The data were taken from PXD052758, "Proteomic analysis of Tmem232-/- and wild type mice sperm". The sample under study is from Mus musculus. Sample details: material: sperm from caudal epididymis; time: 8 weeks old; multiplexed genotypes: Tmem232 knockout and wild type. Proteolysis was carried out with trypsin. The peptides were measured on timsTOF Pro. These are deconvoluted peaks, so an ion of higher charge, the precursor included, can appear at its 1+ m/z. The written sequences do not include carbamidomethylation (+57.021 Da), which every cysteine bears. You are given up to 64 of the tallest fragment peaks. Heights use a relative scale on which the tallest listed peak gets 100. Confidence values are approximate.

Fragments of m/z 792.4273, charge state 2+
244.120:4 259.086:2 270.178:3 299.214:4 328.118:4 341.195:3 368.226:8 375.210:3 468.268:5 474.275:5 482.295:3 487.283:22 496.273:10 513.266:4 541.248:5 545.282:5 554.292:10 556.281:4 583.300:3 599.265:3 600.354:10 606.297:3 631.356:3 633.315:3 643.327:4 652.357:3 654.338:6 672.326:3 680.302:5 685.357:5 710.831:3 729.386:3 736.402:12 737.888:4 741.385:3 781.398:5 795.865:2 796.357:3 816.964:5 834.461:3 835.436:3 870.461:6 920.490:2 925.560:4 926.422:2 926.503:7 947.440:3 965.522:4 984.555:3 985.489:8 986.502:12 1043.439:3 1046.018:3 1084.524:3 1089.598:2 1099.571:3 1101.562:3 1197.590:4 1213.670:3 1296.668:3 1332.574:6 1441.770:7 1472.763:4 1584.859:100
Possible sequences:
1. AAFGGHLEAVEELLK - 0.90
Mods: none
Chemical formula: C72H114N18O22
Theoretical neutral mass: 1582.8355 Da
Precursor mass error: +2.9 ppm
Matched intensity: 6%
Cleavages seen: 5 of 14
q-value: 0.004
Protein: IQ motif and ankyrin repeat domain-containing protein 1 (Iqank1, Q3TYL0)
Organism: Mus musculus
Observed mass: 1582.840 Da
Order not shown by the fragments: F3-H6, E8-V10, L13-K15
Fragment ions: 541.248 (b6), 606.297 (b12 2+), 631.356 (y5), 654.338 (b7), 1441.770 (y13)